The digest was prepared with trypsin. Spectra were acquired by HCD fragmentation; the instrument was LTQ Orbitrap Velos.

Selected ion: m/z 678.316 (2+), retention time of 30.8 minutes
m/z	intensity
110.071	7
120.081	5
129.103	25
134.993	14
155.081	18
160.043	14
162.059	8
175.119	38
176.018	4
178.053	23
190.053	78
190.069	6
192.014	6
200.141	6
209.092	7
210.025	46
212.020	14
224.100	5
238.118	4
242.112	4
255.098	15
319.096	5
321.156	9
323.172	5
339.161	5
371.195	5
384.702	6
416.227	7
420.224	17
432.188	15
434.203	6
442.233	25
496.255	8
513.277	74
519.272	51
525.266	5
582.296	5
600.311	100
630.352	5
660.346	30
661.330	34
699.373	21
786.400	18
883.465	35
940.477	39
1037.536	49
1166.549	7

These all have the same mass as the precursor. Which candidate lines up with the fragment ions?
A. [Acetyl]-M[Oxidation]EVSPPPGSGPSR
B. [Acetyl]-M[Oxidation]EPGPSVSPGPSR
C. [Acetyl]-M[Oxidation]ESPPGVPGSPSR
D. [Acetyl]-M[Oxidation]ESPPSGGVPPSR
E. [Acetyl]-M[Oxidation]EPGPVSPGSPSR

Choice B, [Acetyl]-M[Oxidation]EPGPSVSPGPSR.

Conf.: confident
What each peak is: y1 at 175.119, y4 at 416.227, y5 at 513.277, y6 at 600.311, y7 at 699.373, y8 at 786.400, y9 at 883.465, y9^2 at 442.233, y10 at 940.477, y11 at 1037.536, y11^2 at 519.272, b1 at 190.053, b2 at 319.096, y5-17 at 496.255, y6-18 at 582.296, y8-18^2 at 384.702, b2-64 at 255.098, a1 at 162.059, internal PG at 155.081, internal GPS at 242.112, internal PSVS at 371.195, internal PGPSVS at 525.266